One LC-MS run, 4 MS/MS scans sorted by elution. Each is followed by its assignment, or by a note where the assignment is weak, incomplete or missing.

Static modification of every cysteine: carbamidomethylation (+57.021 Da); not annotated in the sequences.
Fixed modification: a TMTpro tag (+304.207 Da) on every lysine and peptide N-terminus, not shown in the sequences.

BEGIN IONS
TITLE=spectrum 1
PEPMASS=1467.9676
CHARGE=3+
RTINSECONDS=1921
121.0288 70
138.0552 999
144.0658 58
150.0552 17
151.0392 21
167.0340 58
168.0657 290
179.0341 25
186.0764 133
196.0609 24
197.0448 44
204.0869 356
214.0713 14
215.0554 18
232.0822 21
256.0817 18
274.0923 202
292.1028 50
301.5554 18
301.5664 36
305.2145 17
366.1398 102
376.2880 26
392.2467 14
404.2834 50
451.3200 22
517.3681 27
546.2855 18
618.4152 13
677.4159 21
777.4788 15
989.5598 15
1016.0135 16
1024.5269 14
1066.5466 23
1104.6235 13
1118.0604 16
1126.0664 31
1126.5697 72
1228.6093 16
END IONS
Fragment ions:
404.2834 b1 +V
517.3681 b2 +L
618.4152 b3 +T
989.5598 b6 +NQE
376.2880 a1
138.0552 HexNAc fragment oxonium
144.0658 HexNAc fragment oxonium
168.0657 HexNAc-2H2O oxonium
186.0764 HexNAc-H2O oxonium
204.0869 HexNAc oxonium
366.1398 HexHexNAc oxonium
1024.5269 Y0++
1126.0664 Y1++
305.2145 cleaved tag
1126.5697 Y1++ iso1
Peptide candidates:
  VLTNQESPYQNHTGR carrying about 2353 Da of N-glycan of unsettled composition, taking the precursor as the M+1 isotope peak [90%]

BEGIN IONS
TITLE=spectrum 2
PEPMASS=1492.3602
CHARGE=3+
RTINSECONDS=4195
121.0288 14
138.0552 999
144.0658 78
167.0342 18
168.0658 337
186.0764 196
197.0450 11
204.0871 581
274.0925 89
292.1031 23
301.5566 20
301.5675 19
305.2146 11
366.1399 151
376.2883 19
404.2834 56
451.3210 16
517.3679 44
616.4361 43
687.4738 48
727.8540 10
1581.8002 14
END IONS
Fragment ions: -
Peptide candidates: unidentified

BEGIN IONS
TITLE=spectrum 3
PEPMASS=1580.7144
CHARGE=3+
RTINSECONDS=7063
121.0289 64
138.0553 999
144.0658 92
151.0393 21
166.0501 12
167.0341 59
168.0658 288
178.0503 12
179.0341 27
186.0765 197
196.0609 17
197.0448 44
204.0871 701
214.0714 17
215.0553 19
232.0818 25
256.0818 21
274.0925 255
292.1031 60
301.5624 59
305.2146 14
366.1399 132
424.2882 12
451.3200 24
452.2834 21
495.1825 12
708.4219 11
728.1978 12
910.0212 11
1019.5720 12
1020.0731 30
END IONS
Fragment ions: -
Peptide candidates: not identified

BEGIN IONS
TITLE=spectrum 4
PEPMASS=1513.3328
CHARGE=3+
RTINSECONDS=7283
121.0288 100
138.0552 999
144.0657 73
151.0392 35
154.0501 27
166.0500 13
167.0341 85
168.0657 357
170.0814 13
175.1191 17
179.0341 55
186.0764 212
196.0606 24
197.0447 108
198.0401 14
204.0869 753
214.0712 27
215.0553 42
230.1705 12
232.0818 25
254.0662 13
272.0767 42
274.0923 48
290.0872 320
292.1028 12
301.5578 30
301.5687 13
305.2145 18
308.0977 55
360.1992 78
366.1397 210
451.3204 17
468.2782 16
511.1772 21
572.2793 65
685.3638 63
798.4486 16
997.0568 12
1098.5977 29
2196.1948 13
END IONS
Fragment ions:
175.1191 y1 +R
360.1992 y3 +QG
572.2793 y5 +PD
685.3638 y6 +L
798.4486 y7 +I
468.2782 b1 +Y
138.0552 HexNAc fragment oxonium
144.0657 HexNAc fragment oxonium
168.0657 HexNAc-2H2O oxonium
186.0764 HexNAc-H2O oxonium
204.0869 HexNAc oxonium
274.0923 NeuAc-H2O oxonium
290.0872 NeuGc-H2O oxonium
292.1028 NeuAc oxonium
308.0977 NeuGc oxonium
366.1397 HexHexNAc oxonium
997.0568 Y0++
1098.5977 Y1++
2196.1948 Y1
305.2145 cleaved tag
Peptide candidates:
  YTGN(HexNAc4Hex7NeuAc1NeuGc1)ASALLILPDQGR [90%]
Calculated monoisotopic mass: 4536.9695 Da
From protein: Serine protease inhibitor A3K (Serpina3k, P07759)

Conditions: The sample was taken from Mus musculus. Sample details: material: brain. Protein digestion was performed with trypsin. Precursors were fragmented using HCD; instrument: Q Exactive HF.